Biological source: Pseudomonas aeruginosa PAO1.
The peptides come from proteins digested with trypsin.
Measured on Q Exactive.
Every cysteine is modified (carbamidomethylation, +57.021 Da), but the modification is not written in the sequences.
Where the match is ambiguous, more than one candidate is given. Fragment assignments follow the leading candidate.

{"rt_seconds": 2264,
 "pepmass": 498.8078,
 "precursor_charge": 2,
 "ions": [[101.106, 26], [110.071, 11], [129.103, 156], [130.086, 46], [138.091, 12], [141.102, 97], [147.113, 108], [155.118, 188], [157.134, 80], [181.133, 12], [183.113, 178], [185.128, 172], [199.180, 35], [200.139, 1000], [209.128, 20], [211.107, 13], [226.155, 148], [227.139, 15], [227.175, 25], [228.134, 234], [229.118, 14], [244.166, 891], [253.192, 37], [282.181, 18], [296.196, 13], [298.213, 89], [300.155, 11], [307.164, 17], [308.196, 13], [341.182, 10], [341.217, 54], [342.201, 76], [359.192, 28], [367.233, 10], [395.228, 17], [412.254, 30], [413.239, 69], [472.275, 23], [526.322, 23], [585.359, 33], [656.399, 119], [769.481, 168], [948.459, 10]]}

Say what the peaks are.
y1 = 147.11; y2 = 244.17; y3 = 359.19; y4 = 472.28; y5 = 585.36; y6 = 656.40; y7 = 769.48; b2 = 228.13; b3 = 341.22; b4 = 412.25; y1-H2O = 129.10; y1-NH3 = 130.09; y2-H2O = 226.16; y2-NH3 = 227.14; y3-H2O = 341.18; b2-NH3 = 211.11; b4-NH3 = 395.23; a2 = 200.14; int IA-CO = 157.13; int IA = 185.13; int II-CO = 199.18; int II = 227.18; int LD = 229.12; int IIA = 298.21; int ILD = 342.20; int AILD = 413.24; immonium K = 101.11

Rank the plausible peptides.
NIIAILDPK [0.99]